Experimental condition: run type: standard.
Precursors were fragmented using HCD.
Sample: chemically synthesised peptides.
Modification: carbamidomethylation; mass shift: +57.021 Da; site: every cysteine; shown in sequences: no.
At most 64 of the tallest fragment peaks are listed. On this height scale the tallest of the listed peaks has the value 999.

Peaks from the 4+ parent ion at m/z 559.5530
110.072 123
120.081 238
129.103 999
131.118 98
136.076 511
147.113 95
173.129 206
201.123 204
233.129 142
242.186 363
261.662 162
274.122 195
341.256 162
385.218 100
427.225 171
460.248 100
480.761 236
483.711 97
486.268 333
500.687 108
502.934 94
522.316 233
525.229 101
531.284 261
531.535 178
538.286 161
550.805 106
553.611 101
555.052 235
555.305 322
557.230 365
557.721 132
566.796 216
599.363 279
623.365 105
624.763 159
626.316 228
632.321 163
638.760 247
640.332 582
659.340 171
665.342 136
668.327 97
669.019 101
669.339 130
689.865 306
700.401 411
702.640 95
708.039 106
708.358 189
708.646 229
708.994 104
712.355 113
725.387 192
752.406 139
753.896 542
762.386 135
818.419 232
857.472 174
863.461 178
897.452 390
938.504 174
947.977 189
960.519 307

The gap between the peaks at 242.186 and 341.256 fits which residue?
They sit 99.070 apart, and that matches valine (V) (residue mass 99.068).

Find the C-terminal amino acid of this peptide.
Arginine (R)

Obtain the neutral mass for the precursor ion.
Neutral mass: 2234.183 Da; formula: (m/z − 1.00728) × 4.

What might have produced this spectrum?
{"LKVTGTEGAVFGHSVETPHIR": "high"}

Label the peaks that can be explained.
640.332,y(11)++
753.896,y(14)++
897.452,y(17)++
242.186,b(2)+
555.305,prec-H2O++++ isotope
689.865,y(12)++
531.284,y(20)++++
120.081,imm(F)
555.052,prec-H2O++++
522.316,y(4)+
818.419,y(15)++
566.796,y(10)++
173.129,int VT-CO
201.123,int VT
725.387,y(13)++
947.977,y(18)++
531.535,y(20)++++ isotope
938.504,y(8)+
857.472,b(9)+
427.225,y(11)+++
632.321,y(18)+++
341.256,b(3)+
261.662,y(4)++
538.286,y(9)++
752.406,y(6)+
665.342,y(19)+++
110.072,imm(H)
708.039,y(20)+++
623.365,y(5)+
460.248,y(12)+++
502.934,y(14)+++